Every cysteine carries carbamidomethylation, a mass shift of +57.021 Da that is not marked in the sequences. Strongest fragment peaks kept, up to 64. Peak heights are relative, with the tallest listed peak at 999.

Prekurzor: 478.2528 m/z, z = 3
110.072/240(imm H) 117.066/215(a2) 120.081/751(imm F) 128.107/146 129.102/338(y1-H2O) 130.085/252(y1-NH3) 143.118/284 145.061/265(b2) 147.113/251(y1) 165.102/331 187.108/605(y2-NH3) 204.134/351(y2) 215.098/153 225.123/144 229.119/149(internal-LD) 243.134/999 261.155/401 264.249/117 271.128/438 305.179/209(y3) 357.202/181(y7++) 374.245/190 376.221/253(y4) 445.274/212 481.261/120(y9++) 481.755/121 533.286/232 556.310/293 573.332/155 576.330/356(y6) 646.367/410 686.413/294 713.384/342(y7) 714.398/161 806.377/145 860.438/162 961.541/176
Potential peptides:
* SGLDVTFHSIATGK	high, 99%
Mods: none | Molecular formula: C63H101N17O21 | Explained intensity: 47% | Cleavages seen: 8 of 13 | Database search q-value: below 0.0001 | Organism: Streptococcus pneumoniae | Precursor neutral mass: 1431.737 Da

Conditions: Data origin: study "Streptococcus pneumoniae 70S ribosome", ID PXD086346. Sample organism: Streptococcus pneumoniae TIGR4. The study checks for ribosomal protein bL27 and its N-terminal processing in purified 70S ribosomes of Streptococcus pneumoniae. Ribosomes from wild-type TIGR4 are compared with those from a TIGR4 mutant lacking the Prp protease, one run each. Sample conditions: strain: TIGR4; material: purified 70S ribosome; genotype: wild type; extract: in-gel trypsin digest, three gel slices. Peptides were generated by digestion with trypsin. Instrument used: Q Exactive HF.